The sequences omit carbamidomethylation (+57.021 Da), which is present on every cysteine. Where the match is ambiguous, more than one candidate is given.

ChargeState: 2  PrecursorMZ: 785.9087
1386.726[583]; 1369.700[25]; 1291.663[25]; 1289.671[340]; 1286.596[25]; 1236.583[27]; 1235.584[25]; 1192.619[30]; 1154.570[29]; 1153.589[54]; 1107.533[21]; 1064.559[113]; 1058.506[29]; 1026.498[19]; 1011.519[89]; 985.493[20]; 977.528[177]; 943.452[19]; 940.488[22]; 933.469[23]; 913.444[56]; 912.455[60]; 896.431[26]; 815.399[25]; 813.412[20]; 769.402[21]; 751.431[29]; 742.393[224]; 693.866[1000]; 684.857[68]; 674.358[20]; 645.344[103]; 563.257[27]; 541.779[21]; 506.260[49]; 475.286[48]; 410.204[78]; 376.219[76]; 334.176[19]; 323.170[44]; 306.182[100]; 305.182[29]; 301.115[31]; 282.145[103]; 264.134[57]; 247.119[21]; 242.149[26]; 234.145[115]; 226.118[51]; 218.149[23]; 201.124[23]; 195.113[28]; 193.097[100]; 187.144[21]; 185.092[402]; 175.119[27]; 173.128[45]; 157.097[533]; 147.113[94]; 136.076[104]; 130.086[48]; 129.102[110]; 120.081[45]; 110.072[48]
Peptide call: SPPPQSPELYVAASK (confidence 0.99)
Modified residues: none; Theoretical neutral mass: 1569.8039 Da; Precursor mass error: -0.7 ppm; Explained intensity: 79%; Bond coverage: 13 of 14; Protein: N-alpha-acetyltransferase 35, NatC auxiliary subunit (NAA35, Q5VZE5); Position in protein: 647-661; Protein's organism: Homo sapiens; Precursor neutral mass: 1569.803 Da; Residues the ladder does not order: P7-E8
Explained peaks: 129.102 [y1-H2O]; 130.086 [y1-NH3]; 136.076 [imm. Y]; 147.113 [y1]; 157.097 [a2]; 185.092 [b2]; 195.113 [PP internal]; 226.118 [PQ internal]; 234.145 [y2]; 242.149 [VAA internal]; 264.134 [b3-H2O]; 282.145 [b3]; 305.182 [y3]; 323.170 [PPQ internal]; 334.176 [YVA internal]; 376.219 [y4]; 410.204 [PPQS internal]; 475.286 [y5]; 645.344 [y12^2]; 684.857 [y13-H2O^2]; 693.866 [y13^2]; 742.393 [y14^2]; 751.431 [y7]; 933.469 [b9]; 977.528 [y9]; 1064.559 [y10]; 1192.619 [y11]; 1289.671 [y12]; 1369.700 [y13-NH3]; 1386.726 [y13]

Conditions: The biological source of the sample is Homo sapiens. The sample: run type: fraction series; strain: Hep3B; material: cells; health: hepatocellular carcinoma; method: Q Exactive, data-dependent LC-MS/MS; fraction: fraction 24. Fragmentation was done with HCD.